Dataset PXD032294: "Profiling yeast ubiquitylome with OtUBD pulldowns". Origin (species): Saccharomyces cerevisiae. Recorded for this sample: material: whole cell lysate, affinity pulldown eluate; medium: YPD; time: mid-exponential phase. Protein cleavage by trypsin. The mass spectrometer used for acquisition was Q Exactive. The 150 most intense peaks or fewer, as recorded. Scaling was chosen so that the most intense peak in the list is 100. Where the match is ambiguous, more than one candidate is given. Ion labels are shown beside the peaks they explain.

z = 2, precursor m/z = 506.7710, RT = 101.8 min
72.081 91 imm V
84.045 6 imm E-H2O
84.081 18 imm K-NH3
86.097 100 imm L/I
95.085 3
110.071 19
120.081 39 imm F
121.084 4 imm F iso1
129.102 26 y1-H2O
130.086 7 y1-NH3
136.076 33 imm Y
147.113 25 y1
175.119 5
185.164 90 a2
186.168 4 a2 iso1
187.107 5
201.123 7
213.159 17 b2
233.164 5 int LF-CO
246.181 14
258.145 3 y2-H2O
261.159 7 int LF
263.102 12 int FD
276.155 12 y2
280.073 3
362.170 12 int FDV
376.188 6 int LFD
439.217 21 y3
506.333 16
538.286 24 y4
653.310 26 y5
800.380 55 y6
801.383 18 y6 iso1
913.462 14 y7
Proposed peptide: VLFDVYEK (confidence 99%)
Chemical formula: C49H73N9O14
Theoretical neutral mass: 1011.5277 Da
Cleavages seen: 7 of 7
Protein: Protein CASP (COY1, P34237)